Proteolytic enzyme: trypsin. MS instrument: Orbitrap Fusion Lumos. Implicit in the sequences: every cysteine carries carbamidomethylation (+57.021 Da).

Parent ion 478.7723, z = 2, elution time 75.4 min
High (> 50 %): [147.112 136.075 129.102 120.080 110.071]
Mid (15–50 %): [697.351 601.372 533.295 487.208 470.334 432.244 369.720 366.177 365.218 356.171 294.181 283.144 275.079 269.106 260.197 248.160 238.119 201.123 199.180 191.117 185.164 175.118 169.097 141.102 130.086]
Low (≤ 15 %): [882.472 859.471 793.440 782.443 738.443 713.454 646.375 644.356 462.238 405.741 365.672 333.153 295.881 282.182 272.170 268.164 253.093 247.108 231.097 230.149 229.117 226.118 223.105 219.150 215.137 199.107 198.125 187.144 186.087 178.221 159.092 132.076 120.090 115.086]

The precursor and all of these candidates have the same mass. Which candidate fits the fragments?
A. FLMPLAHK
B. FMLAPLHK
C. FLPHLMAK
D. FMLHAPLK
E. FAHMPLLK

FAHMPLLK (E).

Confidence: 98%
Peak assignments: y1 +K 147.112, y2 +L 260.197, y4 +PL 470.334, y5 +M 601.372, y6 +H 738.443, y6++ 369.720, b3 +FAH 356.171, b4 +M 487.208, b6 +PL 697.351, y1-H2O 129.102, y1-NH3 130.086, a2 191.117, Imm-H 110.071, Imm-F 120.080